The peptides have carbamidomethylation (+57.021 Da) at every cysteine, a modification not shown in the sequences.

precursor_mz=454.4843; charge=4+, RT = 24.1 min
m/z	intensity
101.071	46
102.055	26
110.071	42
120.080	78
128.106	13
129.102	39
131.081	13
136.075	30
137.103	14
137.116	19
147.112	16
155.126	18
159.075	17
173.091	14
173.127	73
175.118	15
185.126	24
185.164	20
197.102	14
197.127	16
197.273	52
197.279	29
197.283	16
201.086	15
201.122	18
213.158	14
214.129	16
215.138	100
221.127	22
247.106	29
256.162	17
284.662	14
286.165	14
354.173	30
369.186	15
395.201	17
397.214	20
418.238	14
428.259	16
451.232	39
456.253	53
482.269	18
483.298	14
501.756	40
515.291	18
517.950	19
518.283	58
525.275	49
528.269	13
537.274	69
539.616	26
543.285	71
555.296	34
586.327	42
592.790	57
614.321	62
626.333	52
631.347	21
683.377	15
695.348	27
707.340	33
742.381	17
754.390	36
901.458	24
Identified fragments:
- y1 +K, 147.112
- y3 +RD, 418.238
- y4 +H, 555.296
- y5 +A, 626.333
- y6 +Q, 754.390
- y7 +F, 901.458
- y7²⁺, 451.232
- y8²⁺ +T, 501.756
- y9²⁺ +A, 537.274
- b2 +GR, 214.129
- b4 +LE, 456.253
- b5 +S, 543.285
- b6 +A, 614.321
- b7 +Q, 742.381
- y1-H2O, 129.102
- y6-NH3²⁺, 369.186
- y9-H2O²⁺, 528.269
- y10-NH3²⁺, 592.790
- b2-NH3, 197.102
- b5-H2O, 525.275
- a4, 428.259
- a5, 515.291
- a6, 586.327
- internal SA-CO, 131.081
- internal SA, 159.075
- internal AT, 173.091
- immonium Q, 101.071
- immonium E, 102.055
- immonium H, 110.071
- immonium F, 120.080
Proposed peptides:
* GRLESAQATFQAHRDK | 0.99
Monoisotopic mass: 1813.9183 Da; Precursor error: -5.6 ppm; Protein: Arfaptin-2 (ARFIP2, P53365); Location: 256-271; Precursor neutral mass: 1813.908 Da

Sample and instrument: The sample was sourced from Homo sapiens. Recorded for this sample: strain: HEK293; material: cells; method: SILAC labelling; fraction: 07. Enzyme used for proteolysis: trypsin. Precursors were fragmented using HCD.